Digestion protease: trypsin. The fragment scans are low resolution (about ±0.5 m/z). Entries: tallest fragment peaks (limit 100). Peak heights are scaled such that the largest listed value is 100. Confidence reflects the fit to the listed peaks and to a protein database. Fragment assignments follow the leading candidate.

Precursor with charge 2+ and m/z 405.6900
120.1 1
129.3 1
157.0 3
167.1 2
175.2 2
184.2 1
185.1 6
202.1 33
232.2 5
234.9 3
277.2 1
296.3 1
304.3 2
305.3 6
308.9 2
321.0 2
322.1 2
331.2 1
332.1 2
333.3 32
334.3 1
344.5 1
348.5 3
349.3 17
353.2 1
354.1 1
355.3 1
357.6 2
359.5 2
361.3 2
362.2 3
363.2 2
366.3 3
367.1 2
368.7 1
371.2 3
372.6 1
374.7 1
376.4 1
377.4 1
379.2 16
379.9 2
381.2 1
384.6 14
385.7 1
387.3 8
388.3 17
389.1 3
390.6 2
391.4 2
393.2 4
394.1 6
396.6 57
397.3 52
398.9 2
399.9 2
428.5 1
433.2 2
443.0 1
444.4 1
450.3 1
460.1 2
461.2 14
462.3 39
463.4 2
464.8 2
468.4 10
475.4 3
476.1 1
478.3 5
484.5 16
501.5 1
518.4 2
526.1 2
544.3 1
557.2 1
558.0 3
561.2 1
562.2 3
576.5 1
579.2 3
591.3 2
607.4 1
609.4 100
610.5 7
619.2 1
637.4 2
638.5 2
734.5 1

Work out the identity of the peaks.
* 175.2 = y1
* 185.1 = b2-NH3
* 202.1 = b2
* 232.2 = y2
* 305.3 = y5²⁺
* 333.3 = y3
* 349.3 = b3
* 362.2 = y6²⁺
* 396.6 = p-H2O²⁺
* 461.2 = b4-NH3
* 462.3 = y4
* 463.4 = y4 iso1
* 478.3 = b4
* 562.2 = b5-NH3
* 591.3 = y5-H2O
* 609.4 = y5
* 610.5 = y5 iso1

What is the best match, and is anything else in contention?
SNFETGR
Conf.: 0.99
Also possible: none found

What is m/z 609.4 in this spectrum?
The ion y5 gives the peak at m/z 609.4; it corresponds to the last 5 residues (FETGR), charge 1+.

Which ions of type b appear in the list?
b2, b3 and b4.

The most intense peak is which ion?
The signal at m/z 609.4 is annotated y5: the last 5 residues (FETGR), charge 1+.

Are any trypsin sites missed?
Zero missed sites.